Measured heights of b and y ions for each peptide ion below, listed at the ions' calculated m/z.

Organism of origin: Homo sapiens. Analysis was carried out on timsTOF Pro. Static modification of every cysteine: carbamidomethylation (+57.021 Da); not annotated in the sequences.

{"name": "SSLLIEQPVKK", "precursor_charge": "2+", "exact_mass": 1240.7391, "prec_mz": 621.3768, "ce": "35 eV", "mz": [275.208, 288.155, 374.276, 401.239, 471.329, 514.324, 599.388, 643.366, 728.430, 771.425, 841.514, 954.598, 1067.682], "abundance": [0.305, 1.000, 0.067, 0.677, 0.598, 0.073, 0.159, 0.061, 0.902, 0.140, 0.598, 0.921, 0.305], "assignment": ["y2", "b3", "y3", "b4", "y4", "b5", "y5", "b6", "y6", "b7", "y7", "y8", "y9"]}

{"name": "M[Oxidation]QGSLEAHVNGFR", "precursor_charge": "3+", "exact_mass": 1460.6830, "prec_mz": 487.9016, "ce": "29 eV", "mz": [276.101, 365.193, 379.209, 400.712, 420.155, 465.233, 493.252, 521.775, 533.239, 565.291, 592.320, 593.802, 729.379, 733.319, 800.416, 929.459, 1042.543, 1129.575], "abundance": [0.079, 0.095, 0.264, 0.295, 0.165, 0.262, 0.692, 0.234, 0.063, 0.193, 1.000, 0.235, 0.501, 0.042, 0.272, 0.111, 0.112, 0.098], "assignment": ["b2", "y6++", "y3", "y7++", "b4", "y8++", "y4", "y9++", "b5", "y10++", "y5", "y11++", "y6", "b7", "y7", "y8", "y9", "y10"]}

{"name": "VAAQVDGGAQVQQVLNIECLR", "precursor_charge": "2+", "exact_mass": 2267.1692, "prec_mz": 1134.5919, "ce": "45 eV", "mz": [370.208, 448.234, 469.277, 577.276, 584.304, 641.325, 690.360, 698.347, 769.384, 804.403, 897.442, 917.487, 996.511, 1016.556, 1124.569, 1144.614, 1272.673, 1351.696, 1464.781, 1499.800, 1570.837, 1627.858], "abundance": [0.626, 0.222, 0.394, 1.000, 0.455, 0.212, 0.525, 0.535, 0.333, 0.576, 0.596, 0.697, 0.444, 0.212, 0.344, 0.626, 0.616, 0.384, 0.424, 0.737, 0.414, 0.121], "assignment": ["b4", "y3", "b5", "y4", "b6", "b7", "y5", "b8", "b9", "y6", "b10", "y7", "b11", "y8", "b12", "y9", "y10", "b14", "b15", "y12", "y13", "y14"]}

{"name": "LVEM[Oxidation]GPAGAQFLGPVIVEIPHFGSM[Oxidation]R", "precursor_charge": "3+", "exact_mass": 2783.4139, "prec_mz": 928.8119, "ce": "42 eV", "mz": [322.154, 342.202, 409.186, 424.198, 466.208, 480.740, 489.238, 545.261, 546.259, 594.795, 613.276, 714.349, 749.398, 750.335, 771.371, 777.909, 834.451, 842.408, 847.388, 960.472, 970.466, 972.014, 1007.533, 1071.562, 1089.515, 1117.535, 1120.088, 1148.599, 1188.583, 1222.117, 1230.619, 1286.638, 1287.640, 1400.735], "abundance": [0.480, 0.328, 0.304, 0.632, 0.416, 0.440, 0.552, 1.000, 0.624, 0.544, 0.328, 0.392, 0.632, 0.264, 0.408, 0.256, 0.472, 0.280, 0.968, 0.352, 0.320, 0.584, 0.360, 0.200, 0.288, 0.520, 0.640, 0.520, 0.352, 0.488, 0.544, 0.616, 0.088, 0.080], "assignment": ["y2", "b3", "y3", "y7++", "y4", "y8++", "b4", "y9++", "b5", "y10++", "y5", "b7", "y13++", "y6", "b8", "y14++", "y15++", "b9", "y7", "y8", "b10", "y17++", "y18++", "y20++", "y9", "b11", "y21++", "y22++", "y10", "y23++", "b12", "y24++", "b13", "y12"]}

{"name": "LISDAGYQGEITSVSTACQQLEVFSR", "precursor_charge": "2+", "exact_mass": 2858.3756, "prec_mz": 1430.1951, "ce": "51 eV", "mz": [262.151, 409.219, 429.234, 508.288, 637.330, 720.356, 848.415, 878.473, 905.436, 1034.479, 1147.563, 1166.562, 1237.599, 1248.611, 1425.679, 1434.711], "abundance": [0.575, 1.000, 0.511, 0.755, 0.564, 0.234, 0.585, 0.330, 0.106, 0.351, 0.436, 0.691, 0.479, 0.479, 0.564, 0.404], "assignment": ["y2", "y3", "b4", "y4", "y5", "b7", "b8", "y7", "b9", "b10", "b11", "y9", "y10", "b12", "y12", "b14"]}

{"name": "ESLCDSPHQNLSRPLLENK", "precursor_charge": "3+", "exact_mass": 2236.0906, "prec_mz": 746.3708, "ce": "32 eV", "mz": [261.156, 330.166, 435.264, 478.780, 535.322, 592.343, 605.224, 656.373, 692.256, 713.419, 724.902, 773.428, 816.944, 867.915, 874.458, 954.473, 956.552, 988.978, 1011.015, 1054.531, 1183.679, 1311.738], "abundance": [0.062, 0.425, 0.406, 0.525, 0.506, 0.306, 0.219, 0.488, 0.312, 0.256, 0.419, 0.719, 0.681, 0.319, 1.000, 0.519, 0.275, 0.356, 0.394, 0.363, 0.450, 0.137], "assignment": ["y2", "b3", "y7++", "y8++", "y9++", "y10++", "b5", "y11++", "b6", "y6", "y12++", "y13++", "y14++", "b15++", "y15++", "y16++", "y8", "b17++", "y17++", "y18++", "y10", "y11"]}

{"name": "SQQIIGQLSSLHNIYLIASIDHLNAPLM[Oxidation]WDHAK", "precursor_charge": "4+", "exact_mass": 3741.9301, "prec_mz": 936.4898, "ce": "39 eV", "mz": [216.098, 344.156, 355.209, 402.179, 457.241, 470.236, 570.325, 627.346, 656.315, 724.859, 755.405, 782.372, 868.489, 917.949, 955.521, 974.491, 1013.487, 1031.033, 1042.553, 1112.565, 1155.637, 1169.107, 1198.567, 1226.128], "abundance": [0.081, 0.625, 0.213, 0.618, 1.000, 0.581, 0.257, 0.316, 0.154, 0.427, 0.162, 0.294, 0.169, 0.397, 0.169, 0.390, 0.265, 0.375, 0.074, 0.427, 0.074, 0.537, 0.074, 0.331], "assignment": ["b2", "b3", "y3", "y6++", "b4", "y4", "b5", "b6", "y5", "y12++", "b7", "y13++", "b8", "y16++", "b9", "y17++", "y8", "y18++", "b10", "y19++", "b11", "y20++", "y10", "y21++"]}

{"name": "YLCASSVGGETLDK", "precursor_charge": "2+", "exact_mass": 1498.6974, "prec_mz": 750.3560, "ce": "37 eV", "mz": [262.140, 277.155, 437.185, 476.271, 595.254, 662.336, 719.357, 781.355, 818.425, 895.398, 905.457, 992.490, 1024.440, 1063.527, 1223.557], "abundance": [0.611, 0.370, 0.621, 0.435, 0.574, 1.000, 0.472, 0.361, 0.444, 0.306, 0.611, 0.213, 0.574, 0.222, 0.222], "assignment": ["y2", "b2", "b3", "y4", "b5", "y6", "y7", "b7", "y8", "b9", "y9", "y10", "b10", "y11", "y12"]}

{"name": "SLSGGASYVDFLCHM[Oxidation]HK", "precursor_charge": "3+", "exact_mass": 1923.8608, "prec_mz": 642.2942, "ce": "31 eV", "mz": [284.172, 288.155, 364.652, 421.194, 431.207, 552.242, 568.266, 601.776, 683.308, 726.824, 728.297, 762.342, 790.853, 819.364, 821.355, 841.381, 862.880, 889.885, 919.422, 988.449, 1103.476, 1202.545, 1365.608, 1452.640], "abundance": [0.346, 0.397, 0.574, 0.603, 0.309, 0.294, 0.787, 0.721, 0.934, 0.382, 1.000, 0.427, 0.471, 0.485, 0.360, 0.243, 0.765, 0.198, 0.154, 0.404, 0.198, 0.213, 0.096, 0.081], "assignment": ["y2", "b3", "y5++", "y6++", "y3", "y8++", "y4", "y9++", "y10++", "y11++", "y5", "y12++", "y13++", "y14++", "b15++", "y6", "y15++", "b16++", "y16++", "y7", "y8", "y9", "y10", "y11"]}

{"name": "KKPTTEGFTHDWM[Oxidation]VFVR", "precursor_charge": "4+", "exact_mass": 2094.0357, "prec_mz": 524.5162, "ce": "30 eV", "mz": [257.197, 274.187, 421.256, 455.298, 520.324, 553.266, 556.345, 603.790, 621.809, 667.360, 685.388, 705.835, 742.409, 770.356, 788.367, 853.439, 968.466, 990.525, 1105.525], "abundance": [0.357, 0.244, 1.000, 0.256, 0.952, 0.428, 0.333, 0.369, 0.339, 0.232, 0.149, 0.411, 0.208, 0.298, 0.363, 0.601, 0.476, 0.143, 0.262], "assignment": ["b2", "y2", "y3", "b4", "y4", "y8++", "b5", "y9++", "b11++", "y5", "b6", "y11++", "b7", "y12++", "b13++", "y6", "y7", "b9", "y8"]}

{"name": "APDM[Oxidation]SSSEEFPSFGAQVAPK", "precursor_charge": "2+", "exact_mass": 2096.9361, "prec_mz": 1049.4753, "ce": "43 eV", "mz": [244.166, 284.124, 315.203, 414.271, 431.159, 518.192, 542.330, 605.224, 613.367, 670.388, 692.256, 817.457, 821.298, 950.341, 1001.541, 1097.409, 1148.610, 1277.652], "abundance": [0.725, 0.583, 1.000, 0.549, 0.626, 0.461, 0.758, 0.593, 0.604, 0.692, 0.703, 0.297, 0.549, 0.461, 0.583, 0.604, 0.264, 0.604], "assignment": ["y2", "b3", "y3", "y4", "b4", "b5", "y5", "b6", "y6", "y7", "b7", "y8", "b8", "b9", "y10", "b10", "y11", "y12"]}

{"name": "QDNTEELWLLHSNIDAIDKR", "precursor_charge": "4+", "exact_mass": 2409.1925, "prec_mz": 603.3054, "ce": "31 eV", "mz": [301.685, 303.214, 358.136, 359.198, 418.241, 516.278, 531.325, 584.807, 588.226, 602.362, 641.349, 697.891, 717.269, 717.389, 790.931, 830.473, 847.473, 944.516, 976.515, 1031.548, 1168.607], "abundance": [0.673, 0.904, 0.721, 0.683, 0.615, 1.000, 0.836, 0.827, 0.115, 0.510, 0.471, 0.933, 0.404, 0.635, 0.202, 0.490, 0.596, 0.414, 0.529, 0.577, 0.500], "assignment": ["y5++", "y2", "b3", "y6++", "y3", "y9++", "y4", "y10++", "b5", "y5", "y11++", "y12++", "b6", "y6", "y13++", "y7", "y14++", "y8", "y16++", "y9", "y10"]}

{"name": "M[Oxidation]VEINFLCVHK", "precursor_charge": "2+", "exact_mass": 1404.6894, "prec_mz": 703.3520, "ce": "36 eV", "mz": [247.111, 284.172, 376.154, 543.271, 656.355, 750.349, 803.423, 917.466, 1030.550, 1159.593, 1258.661], "abundance": [0.427, 1.000, 0.659, 0.500, 0.720, 0.598, 0.463, 0.659, 0.146, 0.317, 0.122], "assignment": ["b2", "y2", "b3", "y4", "y5", "b6", "y6", "y7", "y8", "y9", "y10"]}